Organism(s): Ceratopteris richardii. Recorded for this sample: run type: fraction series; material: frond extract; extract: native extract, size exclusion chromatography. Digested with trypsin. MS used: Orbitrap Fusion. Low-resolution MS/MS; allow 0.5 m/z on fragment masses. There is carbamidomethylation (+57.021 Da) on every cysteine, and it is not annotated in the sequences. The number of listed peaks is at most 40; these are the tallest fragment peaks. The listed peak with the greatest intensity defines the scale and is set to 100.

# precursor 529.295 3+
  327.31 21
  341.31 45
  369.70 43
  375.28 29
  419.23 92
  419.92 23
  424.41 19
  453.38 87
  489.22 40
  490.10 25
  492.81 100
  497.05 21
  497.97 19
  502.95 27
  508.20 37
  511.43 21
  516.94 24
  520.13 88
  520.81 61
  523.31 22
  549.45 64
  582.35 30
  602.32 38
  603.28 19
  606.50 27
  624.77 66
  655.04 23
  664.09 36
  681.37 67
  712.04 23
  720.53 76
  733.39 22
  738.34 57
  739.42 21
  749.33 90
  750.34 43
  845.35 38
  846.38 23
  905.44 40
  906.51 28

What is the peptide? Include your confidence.
VRPATGVGVM[Oxidation]LNDLK
Estimated probability: 99%

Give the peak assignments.
492.81: b10^2
419.23: b9^2
749.33: y6
453.38: y8^2
720.53: b14^2
681.37: b7
549.45: b11^2
738.34: b8
341.31: b7^2
369.70: b8^2
750.34: y6 13C
905.44: y8
489.22: y4
602.32: y5
664.09: b13^2
582.35: b6
375.28: y3 or y6^2
906.51: y8 13C
502.95: y9^2
606.50: b12^2
655.04: b13-H2O^2
523.31: precursor-H2O^3
739.42: b8 13C
603.28: y5 13C

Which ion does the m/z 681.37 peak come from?
You are looking at b7 at m/z 681.37, which corresponds to the first 7 residues (VRPATGV), charge 1+.

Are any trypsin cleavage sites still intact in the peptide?
No site was missed.

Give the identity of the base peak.
m/z: 492.81 | Ion: b10^2 | Description: the first 10 residues (VRPATGVGVM), charge 2+

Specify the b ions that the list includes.
b6, b7, b8, b9, b10, b11, b12, b13 and b14.